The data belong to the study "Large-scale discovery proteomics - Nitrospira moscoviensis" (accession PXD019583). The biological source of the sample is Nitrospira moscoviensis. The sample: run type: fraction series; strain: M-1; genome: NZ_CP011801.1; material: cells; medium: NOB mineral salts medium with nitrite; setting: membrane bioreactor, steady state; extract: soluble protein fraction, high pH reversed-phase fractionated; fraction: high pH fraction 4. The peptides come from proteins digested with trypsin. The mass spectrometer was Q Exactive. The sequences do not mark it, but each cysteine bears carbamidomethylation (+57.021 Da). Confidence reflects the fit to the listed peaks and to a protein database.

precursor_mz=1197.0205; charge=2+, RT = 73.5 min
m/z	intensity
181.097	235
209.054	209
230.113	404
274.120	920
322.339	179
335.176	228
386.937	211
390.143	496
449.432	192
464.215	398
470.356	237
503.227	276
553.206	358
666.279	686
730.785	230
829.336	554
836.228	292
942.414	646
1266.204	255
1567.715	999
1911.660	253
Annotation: 230.11 (int(TQ)), 274.12 (b2), 335.18 (y3), 390.14 (int(CTQ)), 464.22 (y4), 503.23 (b4), 553.21 (int(CTQY)), 666.28 (b5), 829.34 (y7), 942.41 (y8), 1567.72 (y14)
Match: LCTQYCPEANTILYSDEMGK (0.90)
Mods: only the fixed ones; Formula: C101H157N25O36S3; Precursor error: -5.0 ppm; Cleavages seen: 8 of 19; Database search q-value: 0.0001; From protein: 2-oxoglutarate:ferredoxin oxidoreductase, epsilon subunit (forE, A0A0K2G817); Protein's organism: Nitrospira moscoviensis; Measured neutral mass: 2392.026 Da; Residues whose order the peaks leave open: L1-C2, T3-Q4, P7-I12, Y14-D16, M18-K20